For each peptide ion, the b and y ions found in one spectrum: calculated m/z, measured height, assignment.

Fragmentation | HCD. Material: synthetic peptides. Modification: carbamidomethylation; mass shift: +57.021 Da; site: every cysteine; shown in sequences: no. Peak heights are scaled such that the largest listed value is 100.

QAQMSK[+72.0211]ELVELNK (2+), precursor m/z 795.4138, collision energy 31
147.113	98	y1
200.103	36	b2
261.156	45	y2
328.162	100	b3
374.240	39	y3
438.200	1	b7^2
459.202	32	b4
503.282	41	y4
522.800	1	y8^2
546.234	8	b5
602.351	20	y5
665.340	2	b11^2
731.385	5	y12^2
746.350	1	b6
844.477	14	y7
988.477	2	b8
1131.626	27	y9
1216.588	3	b10
1262.666	42	y10
1329.672	1	b11
1390.725	9	y11
1461.762	1	y12

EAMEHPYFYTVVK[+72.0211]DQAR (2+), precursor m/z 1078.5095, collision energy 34
175.119	26	y1
201.087	26	b2
246.156	3	y2
332.127	13	b3
374.215	69	y3
461.170	7	b4
489.242	9	y4
598.229	48	b5
689.358	11	y5
695.282	5	b6
788.426	14	y6
858.345	5	b7
887.495	14	y7
988.542	21	y8
1005.413	5	b8
1151.605	30	y9
1298.674	24	y10
1461.737	17	y11
1558.790	100	y12
1695.849	4	y13

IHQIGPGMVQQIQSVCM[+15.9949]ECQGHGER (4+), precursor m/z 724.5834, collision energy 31
175.119	69	y1
181.095	3	y3^2
251.150	52	b2
278.135	5	y5^2
304.162	4	y2
323.687	3	b6^2
352.198	45	b7^2
361.183	61	y3
379.209	50	b3
417.718	33	b8^2
467.252	28	b9^2
492.293	37	b4
498.242	22	y4
531.282	14	b10^2
549.314	36	b5
555.263	29	y5
595.311	26	b11^2
646.367	5	b6
651.853	4	b12^2
683.322	34	y6
687.968	8	y17^3
703.389	85	b7
715.882	56	b13^2
759.398	2	b14^2
797.314	2	y13^2
834.429	100	b8
882.394	12	y23^3
933.497	47	b9
972.395	8	y8
1026.987	3	b18^2
1061.556	21	b10
1189.615	14	b11
1199.542	2	b21^2
1302.699	12	b12

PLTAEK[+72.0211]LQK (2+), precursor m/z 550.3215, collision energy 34
147.113	48	y1
211.144	40	b2
275.171	9	y2
312.192	7	b3
388.255	19	y3
512.271	7	b5
588.372	16	y4
712.388	7	b6
717.414	19	y5
788.451	24	y6
889.499	100	y7
1002.583	27	y8

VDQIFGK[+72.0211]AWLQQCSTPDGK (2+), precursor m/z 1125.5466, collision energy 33
147.113	8	y1
204.134	38	y2
215.103	16	b2
319.161	9	y3
343.161	98	b3
416.214	100	y4
456.245	15	b4
517.262	13	y5
603.314	5	b5
604.294	20	y6
660.335	5	b6
931.488	6	b8